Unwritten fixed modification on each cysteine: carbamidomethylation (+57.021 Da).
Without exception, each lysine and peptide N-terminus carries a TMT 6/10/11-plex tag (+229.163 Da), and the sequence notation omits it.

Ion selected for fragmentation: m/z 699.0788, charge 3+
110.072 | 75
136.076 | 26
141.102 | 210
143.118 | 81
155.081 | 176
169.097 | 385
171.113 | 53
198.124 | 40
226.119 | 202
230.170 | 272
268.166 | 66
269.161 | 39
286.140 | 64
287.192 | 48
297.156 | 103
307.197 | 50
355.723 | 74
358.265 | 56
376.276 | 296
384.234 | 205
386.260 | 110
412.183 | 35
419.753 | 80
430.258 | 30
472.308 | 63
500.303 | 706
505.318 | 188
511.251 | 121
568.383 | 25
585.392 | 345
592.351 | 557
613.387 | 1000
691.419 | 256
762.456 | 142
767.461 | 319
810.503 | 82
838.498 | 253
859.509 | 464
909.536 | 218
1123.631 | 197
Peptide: GVNLPGAAVDLPAVSEK [confident]
PTMs: only the fixed ones; Chemical formula: C88[13C]8H161N21[15N]2O28; Monoisotopic mass: 2094.2090 Da; Mass error: +2.6 ppm; Intensity explained: 92%; Backbone bonds with an ion: 14 of 16; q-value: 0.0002; Species: Homo sapiens; Measured neutral mass: 2094.215 Da; Residues whose order the peaks leave open: P5-G6, V9-D10
Marked peaks: 141.10 = int(PA-CO), 143.12 = int(AV-CO), 155.08 = int(PG), 169.10 = int(PA), 171.11 = int(AV), 226.12 = int(PGA), 230.17 = whole tag, 268.17 = int(LPG), 286.14 = int(AVD), 287.19 = b1, 297.16 = int(PGAA), 358.27 = a2, 376.28 = y1, 386.26 = b2, 430.26 = y6++, 472.31 = a3, 500.30 = b3, 505.32 = y2, 511.25 = int(PGAAVD), 585.39 = a4, 592.35 = y3, 613.39 = b4, 691.42 = y4, 762.46 = y5, 767.46 = b6, 810.50 = a7, 838.50 = b7, 859.51 = y6, 909.54 = b8, 1123.63 = b10

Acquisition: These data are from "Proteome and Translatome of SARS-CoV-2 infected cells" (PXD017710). The sample comes from Homo sapiens. Conditions of this sample: run type: fraction series; material: cells; fraction: 5. The digesting enzyme was trypsin. Instrument and fragmentation method: Q Exactive HF, HCD.